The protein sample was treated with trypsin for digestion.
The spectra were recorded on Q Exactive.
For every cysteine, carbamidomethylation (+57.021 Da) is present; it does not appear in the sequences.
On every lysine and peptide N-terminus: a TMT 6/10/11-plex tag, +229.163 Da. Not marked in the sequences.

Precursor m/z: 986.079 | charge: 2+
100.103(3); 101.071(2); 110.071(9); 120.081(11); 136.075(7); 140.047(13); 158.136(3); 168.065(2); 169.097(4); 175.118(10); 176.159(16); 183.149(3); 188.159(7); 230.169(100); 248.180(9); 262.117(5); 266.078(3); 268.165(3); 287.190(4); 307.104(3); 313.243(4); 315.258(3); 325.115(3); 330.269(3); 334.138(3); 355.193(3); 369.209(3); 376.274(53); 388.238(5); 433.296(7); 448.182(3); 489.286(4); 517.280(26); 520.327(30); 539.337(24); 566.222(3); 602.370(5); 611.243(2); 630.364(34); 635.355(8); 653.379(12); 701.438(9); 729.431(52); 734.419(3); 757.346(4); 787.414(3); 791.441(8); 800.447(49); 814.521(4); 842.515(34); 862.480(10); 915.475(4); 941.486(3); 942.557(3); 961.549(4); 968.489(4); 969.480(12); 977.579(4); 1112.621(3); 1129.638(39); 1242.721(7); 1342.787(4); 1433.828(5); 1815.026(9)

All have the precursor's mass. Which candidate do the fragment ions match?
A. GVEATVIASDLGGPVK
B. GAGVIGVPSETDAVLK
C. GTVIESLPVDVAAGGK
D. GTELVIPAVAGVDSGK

Choice D, GTELVIPAVAGVDSGK. Count the b and y ions that match: 2 for A, 3 for B, 6 for C and 16 for D.

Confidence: 99%
Assignments: internal-PA = 169.097; intact tag = 230.169; internal-PAV = 268.165; b(1) = 287.190; y(1) = 376.274; b(2) = 388.238; y(2) = 433.296; a(3) = 489.286; b(3) = 517.280; y(3) = 520.327; a(4) = 602.370; b(4) = 630.364; y(4) = 635.355; a(5) = 701.438; b(5) = 729.431; y(5) = 734.419; y(6) = 791.441; a(6) = 814.521; b(6) = 842.515; y(7) = 862.480; y(8) = 961.549; y(10)-17 = 1112.621; y(10) = 1129.638; y(11) = 1242.721